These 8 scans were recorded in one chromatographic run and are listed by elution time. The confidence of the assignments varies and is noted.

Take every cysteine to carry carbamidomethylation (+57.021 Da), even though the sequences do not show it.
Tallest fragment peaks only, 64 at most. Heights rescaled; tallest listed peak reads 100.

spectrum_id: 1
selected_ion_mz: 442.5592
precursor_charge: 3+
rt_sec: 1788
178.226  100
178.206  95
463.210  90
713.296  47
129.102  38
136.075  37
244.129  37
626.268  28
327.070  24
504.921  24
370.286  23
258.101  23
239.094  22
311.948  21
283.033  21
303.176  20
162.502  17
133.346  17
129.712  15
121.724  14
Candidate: KLK[GG]ESYCQR
Conf.: very likely, 90%
Runners-up: K[GG]LKESYCQR (long shot, 10%)
The doubt is over which residue is modified.
Peak labels for the leading candidate: y3 (463.210) | y5 (713.296) | immonium Y (136.075) | y4 (626.268) | y2 (303.176)

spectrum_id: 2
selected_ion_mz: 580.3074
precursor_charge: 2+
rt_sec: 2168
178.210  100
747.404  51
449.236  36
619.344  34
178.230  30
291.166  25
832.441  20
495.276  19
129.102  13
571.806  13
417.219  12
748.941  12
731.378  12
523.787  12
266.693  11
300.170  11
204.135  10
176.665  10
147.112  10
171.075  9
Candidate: [Acetyl]-AGK[GG]QAVSASGK
Conf.: near certain, 99%
Runners-up: none in contention
Peak labels: y8 (747.404) | y5 (449.236) | y7 (619.344) | y3 (291.166) | y9^2+ (495.276) | y1-H2O (129.102) | y10^2+ (523.787) | y2 (204.135) | y1 (147.112) | b2 (171.075)

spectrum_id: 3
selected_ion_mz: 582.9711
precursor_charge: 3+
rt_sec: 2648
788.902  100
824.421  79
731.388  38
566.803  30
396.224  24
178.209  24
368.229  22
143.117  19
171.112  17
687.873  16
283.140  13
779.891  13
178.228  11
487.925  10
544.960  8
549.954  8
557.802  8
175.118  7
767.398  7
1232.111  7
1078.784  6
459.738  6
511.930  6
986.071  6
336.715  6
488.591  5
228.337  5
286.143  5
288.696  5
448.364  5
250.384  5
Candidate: VADSK[GG]TLLESERER
Conf.: near certain, 99%
Runners-up: none in contention
Peak labels: y12^2+ (788.902) | y13^2+ (824.421) | y11^2+ (731.388) | y9^2+ (566.803) | a2 (143.117) | b2 (171.112) | y10^2+ (687.873) | y12-H2O^2+ (779.891) | y11^3+ (487.925) | y13^3+ (549.954) | y9-H2O^2+ (557.802) | y1 (175.118) | y7^2+ (459.738) | b3 (286.143)

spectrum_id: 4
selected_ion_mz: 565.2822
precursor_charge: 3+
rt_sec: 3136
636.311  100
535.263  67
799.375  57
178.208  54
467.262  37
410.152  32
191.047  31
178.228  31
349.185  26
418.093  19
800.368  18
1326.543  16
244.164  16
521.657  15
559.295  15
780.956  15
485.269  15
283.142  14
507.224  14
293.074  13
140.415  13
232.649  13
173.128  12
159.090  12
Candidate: EK[GG]LPANQYTWSSR
Conf.: very likely, 90%
Runners-up: none in contention
Peak labels: y5 (636.311) | y4 (535.263) | y6 (799.375) | b3-H2O (467.262) | y3 (349.185) | b3 (485.269) | internal PAN (283.142) | internal NQYT (507.224) | immonium W (159.090)

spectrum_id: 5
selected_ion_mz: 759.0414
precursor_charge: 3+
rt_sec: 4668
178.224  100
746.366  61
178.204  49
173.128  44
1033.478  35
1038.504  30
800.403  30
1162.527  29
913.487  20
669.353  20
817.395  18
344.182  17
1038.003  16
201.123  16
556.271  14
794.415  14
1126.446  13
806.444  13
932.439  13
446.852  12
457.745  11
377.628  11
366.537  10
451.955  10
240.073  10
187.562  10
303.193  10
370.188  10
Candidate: SIPSEK[GG]LMIETDAPWCGVK
Conf.: very likely, 90%
Runners-up: none in contention
Peak labels: y6 (746.366) | a2 (173.128) | y9 (1033.478) | y17^2+ M+1 (1038.504) | internal PSEK[GG]LM (800.403) | y10 (1162.527) | internal PSEK[GG]L (669.353) | y7 (817.395) | internal IET (344.182) | y17^2+ (1038.003) | b2 (201.123) | internal PSEK[GG] (556.271) | y8 (932.439) | b6-NH3^2+ (370.188)

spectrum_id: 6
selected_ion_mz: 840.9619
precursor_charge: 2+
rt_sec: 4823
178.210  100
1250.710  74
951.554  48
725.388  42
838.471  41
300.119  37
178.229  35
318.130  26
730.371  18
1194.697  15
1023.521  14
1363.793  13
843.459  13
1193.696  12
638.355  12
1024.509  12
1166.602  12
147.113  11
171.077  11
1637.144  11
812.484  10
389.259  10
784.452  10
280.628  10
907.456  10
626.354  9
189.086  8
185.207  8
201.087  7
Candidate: STEIGK[GG]LLSSYLQK
Conf.: near certain, 99%
Runners-up: none in contention
Peak labels: y10 (1250.710) | y8 (951.554) | y6 (725.388) | y7 (838.471) | b3-H2O (300.119) | b3 (318.130) | b6 (730.371) | y9 M+1 (1194.697) | y11 (1363.793) | b7 (843.459) | y9 (1193.696) | y5 (638.355) | y1 (147.113) | b2-H2O (171.077) | b2 (189.086)

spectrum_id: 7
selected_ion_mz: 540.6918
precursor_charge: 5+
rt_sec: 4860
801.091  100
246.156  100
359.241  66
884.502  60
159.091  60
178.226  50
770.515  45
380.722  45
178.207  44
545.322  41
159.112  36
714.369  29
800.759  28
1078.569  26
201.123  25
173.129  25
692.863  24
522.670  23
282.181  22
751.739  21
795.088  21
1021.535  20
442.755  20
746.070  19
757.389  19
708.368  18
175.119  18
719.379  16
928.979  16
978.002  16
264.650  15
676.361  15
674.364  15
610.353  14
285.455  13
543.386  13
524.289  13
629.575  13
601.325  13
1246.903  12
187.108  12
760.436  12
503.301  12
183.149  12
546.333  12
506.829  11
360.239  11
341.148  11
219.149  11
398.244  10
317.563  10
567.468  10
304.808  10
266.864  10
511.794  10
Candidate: LSVFLK[GG]KQEESQFHPLEWLAR
Conf.: toss-up, 45%
Runners-up: LSVFLKK[GG]QEESQFHPLEWLAR (toss-up, 45%)
The doubt is over which residue is modified.
Peak labels for the leading candidate: y2 (246.156) | y3 (359.241) | y7 (884.502) | immonium W (159.091) | y4 (545.322) | y18^3+ (800.759) | b2 (201.123) | a2 (173.129) | b3-H2O (282.181) | y17^3+ (751.739) | y7^2+ (442.755) | y1 (175.119) | y4-NH3^2+ (264.650) | y5 (674.364) | internal FLK[GG] (503.301)

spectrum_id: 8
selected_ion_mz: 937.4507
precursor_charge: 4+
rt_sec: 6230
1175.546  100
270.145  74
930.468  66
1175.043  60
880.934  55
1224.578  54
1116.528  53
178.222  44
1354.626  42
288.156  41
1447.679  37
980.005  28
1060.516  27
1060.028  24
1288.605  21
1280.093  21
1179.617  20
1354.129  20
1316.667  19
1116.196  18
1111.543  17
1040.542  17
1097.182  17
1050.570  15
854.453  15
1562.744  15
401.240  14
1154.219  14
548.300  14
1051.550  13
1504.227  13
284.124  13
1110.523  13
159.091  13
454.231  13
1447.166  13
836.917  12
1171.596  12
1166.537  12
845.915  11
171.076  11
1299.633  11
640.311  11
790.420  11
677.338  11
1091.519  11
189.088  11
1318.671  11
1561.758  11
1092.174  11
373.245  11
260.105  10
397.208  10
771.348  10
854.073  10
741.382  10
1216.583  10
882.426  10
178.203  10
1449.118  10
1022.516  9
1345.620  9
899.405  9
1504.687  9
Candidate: STVIGPGELWMQVDDCVVAQNMHELFLEK[GG]MR
Conf.: near certain, 99%
Runners-up: none in contention
Peak labels: y18^2+ M+1 (1175.546) | b3-H2O (270.145) | y14^2+ (930.468) | y18^2+ (1175.043) | y13^2+ (880.934) | y19^2+ (1224.578) | y27^3+ M+1 (1116.528) | y21^2+ M+1 (1354.626) | b3 (288.156) | y22^2+ M+1 (1447.679) | y15^2+ (980.005) | y16^2+ (1060.028) | y20^2+ (1288.605) | y20-NH3^2+ (1280.093) | y8 (1179.617) | y21^2+ (1354.129) | y9 (1316.667) | y27^3+ (1116.196) | b10 (1040.542) | y26^3+ (1097.182) | y7 (1050.570) | b9 (854.453) | b4 (401.240) | y3 (548.300) | internal PGE (284.124) | immonium W (159.091) | y22^2+ (1447.166) | b11 (1171.596) | y18-NH3^2+ (1166.537) | b2-H2O (171.076) | b12 (1299.633) | y5 (790.420) | y4 (677.338) | b2 (189.088) | y11 (1561.758) | a4 (373.245) | internal MQ (260.105) | internal PGEL (397.208) | b8 (741.382) | b10-H2O (1022.516) | y21-NH3^2+ (1345.620)

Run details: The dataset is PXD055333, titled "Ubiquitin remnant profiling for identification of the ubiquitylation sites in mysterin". Organism(s): Homo sapiens. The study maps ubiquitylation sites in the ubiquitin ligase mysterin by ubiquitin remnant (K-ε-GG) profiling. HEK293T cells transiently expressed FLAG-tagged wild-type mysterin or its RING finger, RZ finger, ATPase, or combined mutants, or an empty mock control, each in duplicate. The sample: strain: HEK293T; material: cells; genotype: mysterin wild type overexpression; extract: K-ε-GG ubiquitin remnant peptide enrichment. The digestion used trypsin. The instrument in this experiment was Orbitrap Fusion Lumos; ions were fragmented by HCD.